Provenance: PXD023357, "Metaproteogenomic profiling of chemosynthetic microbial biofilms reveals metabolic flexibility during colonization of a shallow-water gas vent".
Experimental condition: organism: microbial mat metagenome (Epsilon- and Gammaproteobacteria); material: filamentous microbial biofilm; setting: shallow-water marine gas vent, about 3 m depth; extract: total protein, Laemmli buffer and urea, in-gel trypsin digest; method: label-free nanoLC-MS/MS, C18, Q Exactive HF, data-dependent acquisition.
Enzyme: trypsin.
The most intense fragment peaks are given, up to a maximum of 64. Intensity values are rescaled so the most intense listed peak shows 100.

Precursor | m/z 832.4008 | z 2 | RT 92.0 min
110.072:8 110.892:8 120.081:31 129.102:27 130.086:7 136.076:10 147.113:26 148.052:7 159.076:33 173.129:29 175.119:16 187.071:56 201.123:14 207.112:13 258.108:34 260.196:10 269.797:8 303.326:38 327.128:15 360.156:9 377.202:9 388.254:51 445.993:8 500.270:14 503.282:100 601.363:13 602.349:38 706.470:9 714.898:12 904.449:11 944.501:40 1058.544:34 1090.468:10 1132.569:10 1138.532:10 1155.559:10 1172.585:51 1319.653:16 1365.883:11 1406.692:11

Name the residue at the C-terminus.
K = lysine.

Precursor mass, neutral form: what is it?
Applying (m/z − 1.00728) × 2 yields 1662.787 Da.

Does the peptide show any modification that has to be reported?
Yes, record deamidation on N12.

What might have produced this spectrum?
GEASFNNINDVN(deam)GALK
Chance of being right: 99%

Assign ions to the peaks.
immonium F 120.081; y(1)-H2O 129.102; y(1)-NH3 130.086; y(1) 147.113; a(2) 159.076; b(2) 187.071; b(3) 258.108; y(2) 260.196; b(4)-H2O 327.128; y(4) 388.254; y(5) 503.282; y(6) 602.349; y(9) 944.501; y(10) 1058.544; y(11)-NH3 1155.559; y(11) 1172.585; y(12) 1319.653; y(13) 1406.692

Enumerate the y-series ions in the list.
y1, y2, y4, y5, y6, y9, y10, y11, y12 and y13.